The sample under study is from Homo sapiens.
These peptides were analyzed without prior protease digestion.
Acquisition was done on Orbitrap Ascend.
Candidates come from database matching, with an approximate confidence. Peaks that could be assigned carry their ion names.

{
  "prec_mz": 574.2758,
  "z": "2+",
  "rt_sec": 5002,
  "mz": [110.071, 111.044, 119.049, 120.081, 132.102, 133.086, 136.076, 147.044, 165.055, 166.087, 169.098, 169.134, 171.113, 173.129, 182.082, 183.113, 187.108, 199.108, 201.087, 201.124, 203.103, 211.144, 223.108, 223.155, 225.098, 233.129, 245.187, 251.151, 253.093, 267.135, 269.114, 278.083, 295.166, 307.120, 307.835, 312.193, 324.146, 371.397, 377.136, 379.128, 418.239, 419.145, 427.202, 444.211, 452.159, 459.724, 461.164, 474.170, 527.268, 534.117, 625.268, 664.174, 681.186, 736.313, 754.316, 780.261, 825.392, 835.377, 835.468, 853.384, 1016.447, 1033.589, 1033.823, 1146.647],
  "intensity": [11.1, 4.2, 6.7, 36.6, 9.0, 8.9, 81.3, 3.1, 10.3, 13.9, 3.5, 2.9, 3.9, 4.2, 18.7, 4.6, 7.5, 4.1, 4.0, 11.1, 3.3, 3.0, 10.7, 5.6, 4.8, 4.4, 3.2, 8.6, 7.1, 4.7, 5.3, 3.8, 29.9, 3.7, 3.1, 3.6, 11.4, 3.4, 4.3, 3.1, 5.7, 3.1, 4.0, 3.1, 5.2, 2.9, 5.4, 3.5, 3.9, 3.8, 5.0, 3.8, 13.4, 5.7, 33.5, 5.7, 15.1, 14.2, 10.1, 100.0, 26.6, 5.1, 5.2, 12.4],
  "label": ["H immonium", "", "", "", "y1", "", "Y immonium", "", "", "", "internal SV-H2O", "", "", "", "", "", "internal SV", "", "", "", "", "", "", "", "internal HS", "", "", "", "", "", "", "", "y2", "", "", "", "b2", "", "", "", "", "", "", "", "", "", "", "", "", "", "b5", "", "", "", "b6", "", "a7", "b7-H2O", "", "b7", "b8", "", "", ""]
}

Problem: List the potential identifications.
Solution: WHSVDEVYL
Conf.: 0.95

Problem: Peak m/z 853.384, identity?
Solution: The peak at m/z 853.384 is the ion b7, which here means the first 7 residues (WHSVDEV), charge 1+.